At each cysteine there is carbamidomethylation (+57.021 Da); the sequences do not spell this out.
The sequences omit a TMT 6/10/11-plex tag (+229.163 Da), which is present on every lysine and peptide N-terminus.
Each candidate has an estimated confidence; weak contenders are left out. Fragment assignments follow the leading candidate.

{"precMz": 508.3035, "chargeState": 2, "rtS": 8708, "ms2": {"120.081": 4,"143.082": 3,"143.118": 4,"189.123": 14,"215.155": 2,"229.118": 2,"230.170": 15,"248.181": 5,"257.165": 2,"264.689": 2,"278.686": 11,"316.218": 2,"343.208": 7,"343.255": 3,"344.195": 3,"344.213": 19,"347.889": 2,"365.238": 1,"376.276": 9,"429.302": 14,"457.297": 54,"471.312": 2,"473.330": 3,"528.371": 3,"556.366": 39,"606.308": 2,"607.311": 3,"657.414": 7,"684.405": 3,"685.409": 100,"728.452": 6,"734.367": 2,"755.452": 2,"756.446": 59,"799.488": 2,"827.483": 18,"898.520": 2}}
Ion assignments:
mz,ion
189.12,y2
344.21,b1
457.30,b2
556.37,b3
685.41,b4
756.45,b5
827.48,b6
898.52,b7
316.22,a1
429.30,a2
528.37,a3
657.41,a4
728.45,a5
799.49,a6
143.08,int(AA)
229.12,int(VE)
230.17,whole tag
Top hit: NIVEAAAV
Certainty: almost certain, 99%
Precursor error: +1.2 ppm
Bond coverage: 7 of 7
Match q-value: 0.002
Termini: one end was not made by the enzyme
Order not fixed by the main ion series: none

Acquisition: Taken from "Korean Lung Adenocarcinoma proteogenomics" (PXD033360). The sample material stems from Homo sapiens. Enzymatic digestion was performed using trypsin. Which instrument and fragmentation? Q Exactive and HCD.